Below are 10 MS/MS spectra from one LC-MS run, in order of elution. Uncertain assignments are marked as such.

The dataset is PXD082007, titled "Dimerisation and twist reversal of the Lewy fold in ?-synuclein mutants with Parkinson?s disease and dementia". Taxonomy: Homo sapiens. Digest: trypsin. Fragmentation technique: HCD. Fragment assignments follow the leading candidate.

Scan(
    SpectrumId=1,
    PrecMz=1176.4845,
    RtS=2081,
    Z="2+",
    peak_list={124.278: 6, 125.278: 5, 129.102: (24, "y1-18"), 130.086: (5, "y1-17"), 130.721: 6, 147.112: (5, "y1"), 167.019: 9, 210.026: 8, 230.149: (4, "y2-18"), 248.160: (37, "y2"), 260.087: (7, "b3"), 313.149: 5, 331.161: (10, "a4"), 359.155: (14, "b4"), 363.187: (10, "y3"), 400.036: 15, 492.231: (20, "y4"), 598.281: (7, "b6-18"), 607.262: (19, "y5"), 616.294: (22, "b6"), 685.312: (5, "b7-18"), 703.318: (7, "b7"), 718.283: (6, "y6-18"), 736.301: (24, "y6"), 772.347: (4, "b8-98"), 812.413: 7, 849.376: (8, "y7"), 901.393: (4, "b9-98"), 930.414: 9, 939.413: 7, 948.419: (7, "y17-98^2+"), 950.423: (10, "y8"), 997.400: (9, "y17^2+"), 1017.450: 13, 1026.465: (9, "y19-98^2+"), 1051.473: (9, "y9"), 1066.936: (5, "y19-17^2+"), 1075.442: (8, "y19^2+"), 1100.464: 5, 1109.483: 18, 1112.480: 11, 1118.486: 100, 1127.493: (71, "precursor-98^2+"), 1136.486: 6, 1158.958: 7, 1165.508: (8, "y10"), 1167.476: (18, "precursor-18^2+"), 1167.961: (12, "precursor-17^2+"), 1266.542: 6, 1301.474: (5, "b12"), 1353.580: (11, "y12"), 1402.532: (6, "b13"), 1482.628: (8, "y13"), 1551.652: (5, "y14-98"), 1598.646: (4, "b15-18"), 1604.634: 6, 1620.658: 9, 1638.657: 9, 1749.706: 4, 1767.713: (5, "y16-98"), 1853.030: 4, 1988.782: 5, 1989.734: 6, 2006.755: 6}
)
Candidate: SDGVKESS(+79.97)ESTNTTIEDEDTK [0.90]; alternatively SDGVKES(+79.97)SESTNTTIEDEDTK [0.05]
The site of the modification is ambiguous.
PTMs: phosphorylation on S8
Chemical formula: C89H147N24O48P
Theoretical neutral mass: 2350.9537 Da
Explained intensity: 61%
Protein match: Calcium/calmodulin-dependent protein kinase type II subunit alpha (CAMK2A, Q9UQM7)
Taxon: Homo sapiens
Measured neutral mass: 2350.954 Da
Order not shown by the fragments: S1-D2, K5-E6, S10-T11

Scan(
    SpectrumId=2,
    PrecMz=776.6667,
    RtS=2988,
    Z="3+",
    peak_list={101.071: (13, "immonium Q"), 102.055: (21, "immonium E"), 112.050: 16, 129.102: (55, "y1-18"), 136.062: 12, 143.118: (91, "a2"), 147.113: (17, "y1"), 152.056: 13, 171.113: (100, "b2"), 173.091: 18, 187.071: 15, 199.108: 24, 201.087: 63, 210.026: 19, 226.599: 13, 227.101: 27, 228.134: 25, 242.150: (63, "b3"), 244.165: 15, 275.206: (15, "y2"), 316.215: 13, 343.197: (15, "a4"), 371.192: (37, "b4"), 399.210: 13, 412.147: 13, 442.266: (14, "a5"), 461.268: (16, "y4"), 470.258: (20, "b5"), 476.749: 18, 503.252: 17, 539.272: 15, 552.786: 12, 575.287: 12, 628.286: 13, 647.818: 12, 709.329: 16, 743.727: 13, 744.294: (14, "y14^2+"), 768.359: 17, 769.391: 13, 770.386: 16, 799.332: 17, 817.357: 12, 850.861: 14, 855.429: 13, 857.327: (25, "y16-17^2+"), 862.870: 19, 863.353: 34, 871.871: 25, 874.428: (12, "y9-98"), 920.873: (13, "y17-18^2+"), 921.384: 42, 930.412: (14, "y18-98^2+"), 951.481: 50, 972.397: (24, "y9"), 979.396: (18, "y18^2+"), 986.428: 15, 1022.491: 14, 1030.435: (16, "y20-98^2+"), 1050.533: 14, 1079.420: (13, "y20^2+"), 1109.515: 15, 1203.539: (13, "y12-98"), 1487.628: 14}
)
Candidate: GLAEVQQDGEAEEGATS(+79.97)DGEKK [0.55]; alternatively GLAEVQQDGEAEEGAT(+79.97)SDGEKK [0.30]
The site of the modification is ambiguous.
Protein match: A-kinase anchor protein 12 (AKAP12, Q02952)
Taxon: Homo sapiens
Measured neutral mass: 2326.978 Da

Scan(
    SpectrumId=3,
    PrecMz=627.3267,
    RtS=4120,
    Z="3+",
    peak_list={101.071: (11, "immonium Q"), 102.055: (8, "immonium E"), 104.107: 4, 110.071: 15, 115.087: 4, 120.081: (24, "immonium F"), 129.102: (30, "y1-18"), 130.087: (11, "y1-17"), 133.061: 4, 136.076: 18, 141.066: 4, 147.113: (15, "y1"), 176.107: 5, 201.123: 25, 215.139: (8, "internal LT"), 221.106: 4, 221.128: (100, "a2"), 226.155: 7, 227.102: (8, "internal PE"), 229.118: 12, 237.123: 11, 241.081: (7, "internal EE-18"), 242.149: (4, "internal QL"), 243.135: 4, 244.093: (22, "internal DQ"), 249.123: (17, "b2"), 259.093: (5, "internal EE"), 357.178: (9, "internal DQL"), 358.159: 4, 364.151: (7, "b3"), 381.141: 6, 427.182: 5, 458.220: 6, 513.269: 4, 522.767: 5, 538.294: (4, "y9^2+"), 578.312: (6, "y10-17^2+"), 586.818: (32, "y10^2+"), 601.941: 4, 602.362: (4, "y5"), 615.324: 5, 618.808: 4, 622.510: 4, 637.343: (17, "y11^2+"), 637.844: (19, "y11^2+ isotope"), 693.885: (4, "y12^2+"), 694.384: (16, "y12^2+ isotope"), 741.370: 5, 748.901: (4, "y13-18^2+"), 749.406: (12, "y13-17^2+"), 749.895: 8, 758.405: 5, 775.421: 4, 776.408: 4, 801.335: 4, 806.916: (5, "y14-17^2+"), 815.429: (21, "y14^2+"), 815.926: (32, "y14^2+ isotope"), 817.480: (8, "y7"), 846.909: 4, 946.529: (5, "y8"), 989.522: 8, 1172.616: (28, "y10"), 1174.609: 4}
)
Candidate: TFDQLTPEESKERLGK at M+2 [0.98]
PTMs: none
Chemical formula: C81H132N22O29
Theoretical neutral mass: 1876.9531 Da
Explained intensity: 71%
Protein match: Calumenin (CALU, O43852)
Taxon: Homo sapiens
Measured neutral mass: 1878.958 Da (M+2 peak)
Order not shown by the fragments: T1-F2, S10-K11, E12-G15

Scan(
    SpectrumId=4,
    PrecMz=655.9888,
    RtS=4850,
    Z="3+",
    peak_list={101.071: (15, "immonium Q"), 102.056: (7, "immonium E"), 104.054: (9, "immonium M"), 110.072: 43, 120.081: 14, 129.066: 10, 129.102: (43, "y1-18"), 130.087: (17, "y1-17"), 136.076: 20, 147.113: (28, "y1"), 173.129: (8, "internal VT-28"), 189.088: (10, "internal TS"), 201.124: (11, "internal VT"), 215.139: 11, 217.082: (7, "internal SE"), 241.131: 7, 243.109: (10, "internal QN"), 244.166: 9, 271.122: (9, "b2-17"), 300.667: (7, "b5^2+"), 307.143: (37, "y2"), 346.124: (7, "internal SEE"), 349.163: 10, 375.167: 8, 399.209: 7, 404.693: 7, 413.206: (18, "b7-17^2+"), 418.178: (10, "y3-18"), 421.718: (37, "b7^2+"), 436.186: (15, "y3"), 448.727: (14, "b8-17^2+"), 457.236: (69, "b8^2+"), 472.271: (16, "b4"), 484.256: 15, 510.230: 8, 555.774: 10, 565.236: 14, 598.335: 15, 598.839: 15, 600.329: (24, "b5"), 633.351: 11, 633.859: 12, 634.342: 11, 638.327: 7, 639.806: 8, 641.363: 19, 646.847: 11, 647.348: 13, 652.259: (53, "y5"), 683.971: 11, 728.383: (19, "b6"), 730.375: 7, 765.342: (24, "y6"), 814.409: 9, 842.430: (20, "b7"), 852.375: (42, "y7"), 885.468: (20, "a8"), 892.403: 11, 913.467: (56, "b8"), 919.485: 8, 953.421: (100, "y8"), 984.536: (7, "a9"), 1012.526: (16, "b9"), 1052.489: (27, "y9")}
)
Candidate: MRLAQQNAVTSLSEEC(+57.02)K at M+1 [0.99]
PTMs: carbamidomethylation on C16
Chemical formula: C79H137N25O29S2
Theoretical neutral mass: 1963.9455 Da
Explained intensity: 69%
Protein match: Protein-tyrosine kinase 2-beta (PTK2B, Q14289)
Taxon: Homo sapiens
Measured neutral mass: 1964.945 Da (M+1 peak)
Order not shown by the fragments: M1-A4, S13-E14

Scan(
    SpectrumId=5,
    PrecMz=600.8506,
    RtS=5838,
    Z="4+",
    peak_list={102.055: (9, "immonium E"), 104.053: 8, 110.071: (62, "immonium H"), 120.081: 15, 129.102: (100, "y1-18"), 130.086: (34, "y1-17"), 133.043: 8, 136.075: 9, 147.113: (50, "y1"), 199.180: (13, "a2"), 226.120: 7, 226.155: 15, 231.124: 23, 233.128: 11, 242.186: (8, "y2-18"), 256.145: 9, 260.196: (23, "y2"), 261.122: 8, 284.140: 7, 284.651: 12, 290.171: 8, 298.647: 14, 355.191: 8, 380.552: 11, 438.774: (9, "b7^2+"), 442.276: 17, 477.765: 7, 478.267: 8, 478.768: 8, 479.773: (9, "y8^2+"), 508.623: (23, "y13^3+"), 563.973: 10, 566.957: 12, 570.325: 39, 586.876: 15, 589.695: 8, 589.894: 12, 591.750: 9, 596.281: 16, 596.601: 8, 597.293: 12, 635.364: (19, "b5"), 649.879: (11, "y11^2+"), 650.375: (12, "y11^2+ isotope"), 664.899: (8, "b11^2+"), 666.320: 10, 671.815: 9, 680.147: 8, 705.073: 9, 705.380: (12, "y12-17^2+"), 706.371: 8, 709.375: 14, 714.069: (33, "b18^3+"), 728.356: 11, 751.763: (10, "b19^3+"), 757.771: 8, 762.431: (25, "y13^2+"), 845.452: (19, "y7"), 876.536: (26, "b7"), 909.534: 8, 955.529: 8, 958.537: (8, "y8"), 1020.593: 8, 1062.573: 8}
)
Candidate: ILHRDLKPQNLLINERGELK at M+1 [0.90]
PTMs: none
Chemical formula: C106H183N33O30
Theoretical neutral mass: 2398.3809 Da
Explained intensity: 53%
Protein match: Cyclin-dependent kinase 18 (CDK18, Q07002)
Taxon: Homo sapiens
Measured neutral mass: 2399.373 Da (M+1 peak)
Order not shown by the fragments: I1-D5, L6-K7, P8-Q9, N10-L11, N14-E18

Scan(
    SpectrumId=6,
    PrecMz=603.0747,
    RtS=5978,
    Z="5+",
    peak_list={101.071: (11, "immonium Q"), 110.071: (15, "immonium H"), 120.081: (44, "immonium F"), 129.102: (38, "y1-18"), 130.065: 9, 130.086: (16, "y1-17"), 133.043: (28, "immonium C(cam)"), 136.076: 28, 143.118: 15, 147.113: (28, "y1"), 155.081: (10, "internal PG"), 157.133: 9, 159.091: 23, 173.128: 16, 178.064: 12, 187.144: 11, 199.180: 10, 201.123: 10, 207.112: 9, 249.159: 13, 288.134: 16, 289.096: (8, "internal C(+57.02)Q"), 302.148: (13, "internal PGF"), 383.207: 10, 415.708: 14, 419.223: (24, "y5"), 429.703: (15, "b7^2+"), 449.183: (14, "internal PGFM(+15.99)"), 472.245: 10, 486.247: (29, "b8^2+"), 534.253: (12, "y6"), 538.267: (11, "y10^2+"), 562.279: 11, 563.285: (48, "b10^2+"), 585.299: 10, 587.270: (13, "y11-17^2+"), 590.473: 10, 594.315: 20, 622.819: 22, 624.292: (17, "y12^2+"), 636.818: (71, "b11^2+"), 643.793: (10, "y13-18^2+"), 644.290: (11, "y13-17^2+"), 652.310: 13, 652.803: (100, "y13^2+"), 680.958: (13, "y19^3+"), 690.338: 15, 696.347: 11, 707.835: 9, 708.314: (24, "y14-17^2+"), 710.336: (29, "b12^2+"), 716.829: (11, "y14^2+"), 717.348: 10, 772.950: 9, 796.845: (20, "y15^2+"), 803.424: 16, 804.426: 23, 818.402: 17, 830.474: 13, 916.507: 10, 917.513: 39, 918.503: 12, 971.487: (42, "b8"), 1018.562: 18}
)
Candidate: GSC(+57.02)FHRIIPGFM(+15.99)C(+57.02)QGGDFTRHN(+0.98)GTGGK [0.70]; alternatively GSC(+57.02)FHRIIP(+15.99)GFMC(+57.02)QGGDFTRHN(+0.98)GTGGK [0.15]
The site of the modification is ambiguous.
Protein match: Peptidyl-prolyl cis-trans isomerase A (PPIA, P62937)
Taxon: Homo sapiens
Measured neutral mass: 3010.337 Da

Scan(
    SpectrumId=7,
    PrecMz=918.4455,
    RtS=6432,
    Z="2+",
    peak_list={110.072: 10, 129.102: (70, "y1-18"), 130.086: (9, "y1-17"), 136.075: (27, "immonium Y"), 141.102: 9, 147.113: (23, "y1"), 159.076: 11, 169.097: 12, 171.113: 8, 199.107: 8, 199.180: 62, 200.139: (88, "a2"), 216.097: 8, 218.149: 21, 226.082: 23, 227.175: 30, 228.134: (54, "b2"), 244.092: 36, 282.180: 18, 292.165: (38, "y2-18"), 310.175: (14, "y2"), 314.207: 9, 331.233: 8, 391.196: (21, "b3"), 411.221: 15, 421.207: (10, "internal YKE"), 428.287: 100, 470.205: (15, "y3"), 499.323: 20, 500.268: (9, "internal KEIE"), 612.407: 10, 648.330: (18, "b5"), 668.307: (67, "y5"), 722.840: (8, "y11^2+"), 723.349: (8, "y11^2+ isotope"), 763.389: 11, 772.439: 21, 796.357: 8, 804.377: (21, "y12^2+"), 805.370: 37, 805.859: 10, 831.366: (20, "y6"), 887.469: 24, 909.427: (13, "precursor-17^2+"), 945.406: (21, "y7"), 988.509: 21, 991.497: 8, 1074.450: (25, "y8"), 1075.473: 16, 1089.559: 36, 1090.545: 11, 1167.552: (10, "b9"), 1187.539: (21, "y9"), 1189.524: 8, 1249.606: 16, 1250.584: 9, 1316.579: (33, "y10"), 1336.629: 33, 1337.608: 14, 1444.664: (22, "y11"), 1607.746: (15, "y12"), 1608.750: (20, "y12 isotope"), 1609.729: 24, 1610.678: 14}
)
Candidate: NIYKEIENYPTC(+57.02)YK at M+1 [0.90]
PTMs: carbamidomethylation on C12
Chemical formula: C83H123N19O26S
Theoretical neutral mass: 1833.8607 Da
Explained intensity: 49%
Protein match: Gamma-soluble NSF attachment protein (NAPG, Q99747)
Taxon: Homo sapiens
Measured neutral mass: 1834.876 Da (M+1 peak)
Order not shown by the fragments: N1-I2, P10-T11

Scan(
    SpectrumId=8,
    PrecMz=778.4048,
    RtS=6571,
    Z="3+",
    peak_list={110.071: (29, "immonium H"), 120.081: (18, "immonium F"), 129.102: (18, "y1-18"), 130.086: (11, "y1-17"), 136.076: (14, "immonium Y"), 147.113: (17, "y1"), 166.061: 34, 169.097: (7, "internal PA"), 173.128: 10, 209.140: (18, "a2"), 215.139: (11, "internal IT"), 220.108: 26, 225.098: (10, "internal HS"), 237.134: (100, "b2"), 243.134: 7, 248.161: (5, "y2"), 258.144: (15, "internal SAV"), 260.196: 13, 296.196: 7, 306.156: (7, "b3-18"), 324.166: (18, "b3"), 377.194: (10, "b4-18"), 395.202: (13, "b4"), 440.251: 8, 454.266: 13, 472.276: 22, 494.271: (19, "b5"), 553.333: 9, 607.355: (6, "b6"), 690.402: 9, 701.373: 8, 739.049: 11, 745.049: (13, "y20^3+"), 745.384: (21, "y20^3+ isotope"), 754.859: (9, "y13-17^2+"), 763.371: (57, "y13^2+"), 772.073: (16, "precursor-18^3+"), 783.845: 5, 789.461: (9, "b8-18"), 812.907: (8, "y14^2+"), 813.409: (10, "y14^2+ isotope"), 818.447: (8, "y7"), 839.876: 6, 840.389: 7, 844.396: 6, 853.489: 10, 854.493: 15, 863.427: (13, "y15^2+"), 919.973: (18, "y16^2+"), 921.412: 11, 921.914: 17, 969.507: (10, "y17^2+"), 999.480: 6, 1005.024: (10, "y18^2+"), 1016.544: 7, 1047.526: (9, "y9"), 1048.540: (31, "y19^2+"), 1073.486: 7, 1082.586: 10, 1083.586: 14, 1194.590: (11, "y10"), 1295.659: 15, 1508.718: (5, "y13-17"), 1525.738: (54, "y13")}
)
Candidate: VHSAVITVPAYFNDSQRQATK at M+1 [0.99]
PTMs: none
Chemical formula: C103H162N30O32
Theoretical neutral mass: 2331.1971 Da
Explained intensity: 68%
Protein match: Heat shock-related 70 kDa protein 2 (HSPA2, P54652)
Taxon: Homo sapiens
Measured neutral mass: 2332.193 Da (M+1 peak)
Order not shown by the fragments: P9-Y11, N13-D14, S15-A19

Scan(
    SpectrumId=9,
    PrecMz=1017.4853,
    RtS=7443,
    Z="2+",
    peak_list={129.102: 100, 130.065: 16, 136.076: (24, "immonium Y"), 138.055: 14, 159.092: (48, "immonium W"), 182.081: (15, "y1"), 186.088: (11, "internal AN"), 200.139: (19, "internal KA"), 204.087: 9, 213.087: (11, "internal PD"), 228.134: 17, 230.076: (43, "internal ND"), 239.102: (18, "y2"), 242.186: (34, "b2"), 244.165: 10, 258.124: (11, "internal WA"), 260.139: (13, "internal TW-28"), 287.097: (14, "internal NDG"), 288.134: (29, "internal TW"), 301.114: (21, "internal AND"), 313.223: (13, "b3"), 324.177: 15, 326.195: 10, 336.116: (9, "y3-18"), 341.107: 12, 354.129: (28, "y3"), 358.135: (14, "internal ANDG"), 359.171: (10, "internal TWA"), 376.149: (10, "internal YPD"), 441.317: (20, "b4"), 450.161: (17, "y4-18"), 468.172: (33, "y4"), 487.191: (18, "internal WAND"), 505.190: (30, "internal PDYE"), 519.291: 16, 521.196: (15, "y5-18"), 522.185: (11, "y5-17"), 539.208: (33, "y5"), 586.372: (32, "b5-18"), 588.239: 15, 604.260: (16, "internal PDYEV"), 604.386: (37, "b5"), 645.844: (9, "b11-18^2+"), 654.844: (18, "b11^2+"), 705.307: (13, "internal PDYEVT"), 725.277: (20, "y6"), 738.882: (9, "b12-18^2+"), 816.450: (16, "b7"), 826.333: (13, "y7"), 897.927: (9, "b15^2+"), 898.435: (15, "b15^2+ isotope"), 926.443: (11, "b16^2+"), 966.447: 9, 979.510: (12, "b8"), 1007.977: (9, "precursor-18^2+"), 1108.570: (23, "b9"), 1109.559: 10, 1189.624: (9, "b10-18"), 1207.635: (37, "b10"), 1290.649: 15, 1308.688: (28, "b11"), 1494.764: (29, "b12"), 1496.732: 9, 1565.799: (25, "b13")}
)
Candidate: IKAKYPDYEVTWANDGY at M+1 [0.99]
PTMs: none
Chemical formula: C95H133N21O29
Theoretical neutral mass: 2031.9578 Da
Explained intensity: 78%
Protein match: 14 kDa phosphohistidine phosphatase (PHPT1, Q9NRX4)
Taxon: Homo sapiens
Measured neutral mass: 2032.956 Da (M+1 peak)
Order not shown by the fragments: I1-K2, P6-D7

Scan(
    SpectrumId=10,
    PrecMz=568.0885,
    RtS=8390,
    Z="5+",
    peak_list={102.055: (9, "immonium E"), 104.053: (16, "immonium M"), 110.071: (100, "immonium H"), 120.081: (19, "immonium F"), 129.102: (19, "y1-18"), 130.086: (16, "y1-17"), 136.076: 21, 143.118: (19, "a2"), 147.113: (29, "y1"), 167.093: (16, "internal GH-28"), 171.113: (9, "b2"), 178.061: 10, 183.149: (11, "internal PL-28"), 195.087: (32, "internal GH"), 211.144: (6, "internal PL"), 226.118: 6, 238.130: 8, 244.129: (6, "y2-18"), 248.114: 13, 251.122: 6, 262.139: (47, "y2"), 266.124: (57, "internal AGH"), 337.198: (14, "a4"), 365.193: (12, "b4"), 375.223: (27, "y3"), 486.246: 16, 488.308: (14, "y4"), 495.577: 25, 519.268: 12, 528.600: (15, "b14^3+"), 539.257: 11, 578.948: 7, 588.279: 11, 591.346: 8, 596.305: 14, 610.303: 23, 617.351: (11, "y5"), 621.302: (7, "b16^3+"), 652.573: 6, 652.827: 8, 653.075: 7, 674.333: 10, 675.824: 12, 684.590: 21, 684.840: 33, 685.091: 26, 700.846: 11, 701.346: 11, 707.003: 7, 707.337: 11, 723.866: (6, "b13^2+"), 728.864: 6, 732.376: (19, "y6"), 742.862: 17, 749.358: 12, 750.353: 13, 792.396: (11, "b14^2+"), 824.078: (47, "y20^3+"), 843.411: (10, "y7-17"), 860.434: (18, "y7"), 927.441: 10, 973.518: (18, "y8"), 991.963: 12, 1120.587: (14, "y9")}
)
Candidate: VAGHPLAQNERC(+57.02)LHMFLQDEIIDK at M+2 [0.99]
PTMs: carbamidomethylation on C12
Chemical formula: C123H196N36O37S2
Theoretical neutral mass: 2833.4004 Da
Explained intensity: 61%
Protein match: Sorting nexin-3 (SNX3, O60493)
Taxon: Homo sapiens
Measured neutral mass: 2835.406 Da (M+2 peak)
Order not shown by the fragments: V1-A2, G3-H4, P5-L13